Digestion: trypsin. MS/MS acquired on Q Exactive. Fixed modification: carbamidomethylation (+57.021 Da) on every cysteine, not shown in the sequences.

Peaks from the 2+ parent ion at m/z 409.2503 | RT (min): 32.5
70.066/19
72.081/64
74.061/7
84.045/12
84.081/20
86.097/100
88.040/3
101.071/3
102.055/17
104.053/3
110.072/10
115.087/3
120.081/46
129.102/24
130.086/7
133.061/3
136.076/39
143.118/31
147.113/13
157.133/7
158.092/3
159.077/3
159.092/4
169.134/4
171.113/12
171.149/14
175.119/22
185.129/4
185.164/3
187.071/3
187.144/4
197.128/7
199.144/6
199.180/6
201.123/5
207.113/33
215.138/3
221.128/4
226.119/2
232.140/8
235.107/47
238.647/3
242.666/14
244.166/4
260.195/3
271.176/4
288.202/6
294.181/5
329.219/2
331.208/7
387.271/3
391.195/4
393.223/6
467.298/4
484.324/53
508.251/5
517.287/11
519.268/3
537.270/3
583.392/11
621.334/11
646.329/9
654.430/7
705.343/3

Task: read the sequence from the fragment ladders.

Neutral precursor mass: 816.486 Da, from m/z 409.2503 at charge 2+.

We read the y series from the C-terminus, starting from water plus a proton (19.018):
y1 175.119: +156.101 = R
y2 288.202: +113.083 = L/I
y3 387.271: +99.069 = V
y4 484.324: +97.053 = P
y5 583.392: +99.068 = V
y6 654.430: +71.038 = A
The last y ion falls 163.06 short of MH+, which corresponds to Y

The match is YAVPVLR (calculated mass 816.486 Da). The masses do not tell L from I, so that choice is not read from the ladders.

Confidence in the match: near certain
Fragment assignments:
175.119,y1
288.202,y2
387.271,y3
484.324,y4
242.666,y4++
583.392,y5
654.430,y6
235.107,b2
158.092,y1-NH3
271.176,y2-NH3
467.298,y4-NH3
207.113,a2
143.118,int(AV-CO)
169.134,int(VP-CO)
171.113,int(AV)
197.128,int(VP)
70.066,imm P
72.081,imm V
86.097,imm L/I
136.076,imm Y